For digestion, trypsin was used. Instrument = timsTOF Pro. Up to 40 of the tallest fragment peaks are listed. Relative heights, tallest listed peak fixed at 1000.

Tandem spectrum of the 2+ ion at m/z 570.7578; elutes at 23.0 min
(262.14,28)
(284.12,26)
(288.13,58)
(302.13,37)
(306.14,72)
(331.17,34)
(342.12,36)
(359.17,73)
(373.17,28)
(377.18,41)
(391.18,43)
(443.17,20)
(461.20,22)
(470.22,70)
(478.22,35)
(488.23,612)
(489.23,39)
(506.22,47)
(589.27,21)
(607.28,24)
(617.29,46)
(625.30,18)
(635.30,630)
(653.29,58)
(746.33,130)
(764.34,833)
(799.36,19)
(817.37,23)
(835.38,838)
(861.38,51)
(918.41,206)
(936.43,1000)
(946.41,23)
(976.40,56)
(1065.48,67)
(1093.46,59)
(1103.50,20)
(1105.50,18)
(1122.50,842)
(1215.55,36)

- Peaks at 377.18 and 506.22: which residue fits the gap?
  Here the gap is 129.04, a match for glutamate (E) with its residue mass of 129.04.

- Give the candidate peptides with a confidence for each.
  GFTAEFPEDK [0.99]

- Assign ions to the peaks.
  262.14 (y2); 391.18 (y3); 488.23 (y4); 635.30 (y5); 764.34 (y6); 835.38 (y7); 936.43 (y8); 306.14 (b3); 377.18 (b4); 506.22 (b5); 653.29 (b6); 373.17 (y3-H2O); 470.22 (y4-H2O); 617.29 (y5-H2O); 746.33 (y6-H2O); 817.37 (y7-H2O); 918.41 (y8-H2O); 1065.48 (y9-H2O); 288.13 (b3-H2O); 359.17 (b4-H2O); 861.38 (b8-H2O); 976.40 (b9-H2O); 478.22 (a5); 284.12 (internal-TAE-H2O); 302.13 (internal-TAE); 342.12 (internal-PED)

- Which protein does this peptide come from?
  Inhibitor I9 domain-containing protein (PDIGIT_LOCUS7135, A0A9W4UDA6), residues 40 to 49.

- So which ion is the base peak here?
  Assignment for m/z 936.43: y8, i.e. the last 8 residues (TAEFPEDK), charge 1+.

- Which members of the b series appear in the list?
  b3, b4, b5 and b6.

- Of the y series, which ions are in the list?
  y2, y3, y4, y5, y6, y7 and y8.